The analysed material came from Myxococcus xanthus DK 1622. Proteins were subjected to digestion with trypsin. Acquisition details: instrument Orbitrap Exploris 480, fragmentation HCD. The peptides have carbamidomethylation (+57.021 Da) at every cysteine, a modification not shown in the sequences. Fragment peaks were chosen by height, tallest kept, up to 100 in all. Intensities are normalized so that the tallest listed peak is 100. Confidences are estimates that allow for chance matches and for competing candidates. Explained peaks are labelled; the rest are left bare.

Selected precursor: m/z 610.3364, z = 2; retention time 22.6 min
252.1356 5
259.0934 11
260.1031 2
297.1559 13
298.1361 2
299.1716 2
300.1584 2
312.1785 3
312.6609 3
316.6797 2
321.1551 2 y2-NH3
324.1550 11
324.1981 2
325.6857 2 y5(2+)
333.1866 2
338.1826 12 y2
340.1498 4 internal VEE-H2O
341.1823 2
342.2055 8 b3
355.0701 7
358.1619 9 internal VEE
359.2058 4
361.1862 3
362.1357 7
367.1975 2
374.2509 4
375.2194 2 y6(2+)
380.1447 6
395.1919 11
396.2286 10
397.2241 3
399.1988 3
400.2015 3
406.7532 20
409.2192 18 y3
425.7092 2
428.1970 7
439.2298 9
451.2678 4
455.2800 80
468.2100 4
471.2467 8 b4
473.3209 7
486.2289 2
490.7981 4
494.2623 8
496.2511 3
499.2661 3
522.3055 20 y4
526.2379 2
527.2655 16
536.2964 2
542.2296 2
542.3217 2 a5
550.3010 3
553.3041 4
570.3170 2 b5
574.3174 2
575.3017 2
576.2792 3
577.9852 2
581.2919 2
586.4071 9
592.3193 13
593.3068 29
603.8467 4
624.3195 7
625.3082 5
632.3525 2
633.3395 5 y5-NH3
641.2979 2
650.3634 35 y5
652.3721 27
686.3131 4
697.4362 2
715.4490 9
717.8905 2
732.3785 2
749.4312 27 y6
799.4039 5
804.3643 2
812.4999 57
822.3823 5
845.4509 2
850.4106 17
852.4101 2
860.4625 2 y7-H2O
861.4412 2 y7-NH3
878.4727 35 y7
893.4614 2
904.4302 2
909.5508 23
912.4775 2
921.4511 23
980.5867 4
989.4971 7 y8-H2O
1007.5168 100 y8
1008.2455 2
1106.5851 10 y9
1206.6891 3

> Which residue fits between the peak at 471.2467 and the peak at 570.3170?
Gap of 99.0703 observed, consistent with residue mass 99.0684 for valine (V).

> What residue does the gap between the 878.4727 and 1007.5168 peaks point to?
Subtraction gives 129.0441, which matches the residue mass of glutamate (E) (129.0426).

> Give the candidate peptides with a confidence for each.
LVEEVQLAYR (confidence 0.99)
Apparently also in the isolation window: VPAQMPPEAPPELVAKR [z=3] - y3 374.2509; y4 473.3209; b5 527.2655; y5 586.4071; b6 624.3195; y6 715.4490; y7 812.4999; b8 850.4106; y8 909.5508; b9 921.4511; y9 980.5867; y11 1206.6891